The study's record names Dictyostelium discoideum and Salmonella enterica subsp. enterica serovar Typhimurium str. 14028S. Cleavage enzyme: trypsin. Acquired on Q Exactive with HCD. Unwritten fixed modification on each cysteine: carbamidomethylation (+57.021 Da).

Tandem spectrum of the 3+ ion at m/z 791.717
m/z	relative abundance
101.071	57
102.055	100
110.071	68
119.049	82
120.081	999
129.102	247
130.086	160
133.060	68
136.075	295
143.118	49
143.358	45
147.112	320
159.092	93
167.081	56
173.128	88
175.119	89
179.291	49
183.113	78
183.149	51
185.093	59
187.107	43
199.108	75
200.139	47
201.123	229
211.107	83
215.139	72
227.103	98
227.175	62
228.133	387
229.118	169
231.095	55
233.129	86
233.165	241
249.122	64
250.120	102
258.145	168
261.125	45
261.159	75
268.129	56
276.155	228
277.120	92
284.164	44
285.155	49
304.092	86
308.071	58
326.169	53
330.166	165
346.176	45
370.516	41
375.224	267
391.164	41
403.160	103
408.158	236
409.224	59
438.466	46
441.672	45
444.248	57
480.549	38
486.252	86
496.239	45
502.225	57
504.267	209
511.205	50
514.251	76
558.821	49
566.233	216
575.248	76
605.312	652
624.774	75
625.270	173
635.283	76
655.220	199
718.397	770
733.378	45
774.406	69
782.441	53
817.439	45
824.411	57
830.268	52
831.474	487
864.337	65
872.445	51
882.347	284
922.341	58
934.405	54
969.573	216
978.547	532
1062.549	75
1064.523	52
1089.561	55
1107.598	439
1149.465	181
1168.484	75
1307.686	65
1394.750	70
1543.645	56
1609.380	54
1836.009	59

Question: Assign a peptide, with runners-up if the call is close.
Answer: INPYM(ox)CSPSTVEFILTEVEK
Posterior probability: 99%

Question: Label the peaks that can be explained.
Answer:
102.055	imm. E
120.081	imm. F
129.102	y1-H2O+
130.086	y1-NH3+
136.075	imm. Y
147.112	y1+
167.081	internal-SP-H2O
173.128	internal-TV-CO
183.113	internal-TV-H2O
185.093	internal-SP
200.139	a2+
201.123	internal-TV
211.107	b2-NH3+
215.139	internal-LT
227.175	internal-IL
228.133	b2+
229.118	internal-VE
231.095	internal-TE
233.165	internal-FI-CO
249.122	internal-EF-CO
258.145	y2-H2O+
261.159	internal-FI
276.155	y2+
277.120	internal-EF
308.071	internal-M(ox)C
330.166	internal-TVE
375.224	y3+
408.158	internal-PYM(ox)
486.252	y4-H2O+
504.267	y4+
514.251	internal-PSTVE
605.312	y5+
635.283	b5+
655.220	internal-PYM(ox)CS
718.397	y6+
831.474	y7+
864.337	b7-H2O+
882.347	b7+
978.547	y8+
1107.598	y9+
1149.465	b10-H2O+
1307.686	y11+
1394.750	y12+

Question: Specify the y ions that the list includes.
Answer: y1, y2, y3, y4, y5, y6, y7, y8, y9, y11 and y12.